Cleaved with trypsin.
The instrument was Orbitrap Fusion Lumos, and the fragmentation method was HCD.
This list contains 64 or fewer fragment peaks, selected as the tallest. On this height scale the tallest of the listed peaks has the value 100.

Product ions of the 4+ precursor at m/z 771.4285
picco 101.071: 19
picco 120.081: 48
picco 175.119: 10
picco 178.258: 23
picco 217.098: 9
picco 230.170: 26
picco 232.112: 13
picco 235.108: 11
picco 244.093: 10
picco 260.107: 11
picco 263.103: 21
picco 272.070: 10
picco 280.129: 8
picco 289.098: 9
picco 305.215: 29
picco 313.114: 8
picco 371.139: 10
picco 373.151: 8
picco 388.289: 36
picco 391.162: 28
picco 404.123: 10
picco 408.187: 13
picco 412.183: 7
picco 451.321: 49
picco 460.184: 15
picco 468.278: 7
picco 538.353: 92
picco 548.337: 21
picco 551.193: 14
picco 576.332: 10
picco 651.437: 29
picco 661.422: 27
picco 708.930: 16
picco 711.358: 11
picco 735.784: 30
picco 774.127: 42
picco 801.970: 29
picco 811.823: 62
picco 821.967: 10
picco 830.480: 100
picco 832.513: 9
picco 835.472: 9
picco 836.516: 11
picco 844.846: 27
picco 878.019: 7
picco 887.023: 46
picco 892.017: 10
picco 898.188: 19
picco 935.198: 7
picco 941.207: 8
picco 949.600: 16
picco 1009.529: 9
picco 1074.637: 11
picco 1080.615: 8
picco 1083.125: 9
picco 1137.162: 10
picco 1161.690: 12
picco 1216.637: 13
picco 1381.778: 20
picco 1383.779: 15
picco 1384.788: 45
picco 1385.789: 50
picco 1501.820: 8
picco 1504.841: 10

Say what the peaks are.
y1 (451.32); y2 (538.35); y3 (651.44); y5 (836.52); y6 (949.60); y8 (1161.69); y10 2+ (708.93); y11 2+ (801.97); y12 2+ (830.48); y13 2+ (887.02); y14 3+ (735.78); y15 3+ (774.13); y16 3+ (811.82); y17 3+ (844.85); y18 3+ (898.19); b2 (263.10); b3 (391.16); b4 (551.19); b18 2+ (1216.64); y12-NH3 2+ (821.97); y13-H2O 2+ (878.02); b3-H2O (373.15); a2 (235.11); C[+57.0215]V-CO internal (232.11); DQ internal (244.09); C[+57.0215]V internal (260.11); QC[+57.0215] internal (289.10); DQC[+57.0215] internal (404.12); DK[+304.2071] internal (548.34); LDK[+304.2071] internal (661.42); immonium Q (101.07); immonium F (120.08); whole tag (305.22)

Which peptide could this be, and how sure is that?
FDQC[+57.0215]VLDK[+304.2071]LGWVRPDLGQLSK[+304.2071]
How sure: secure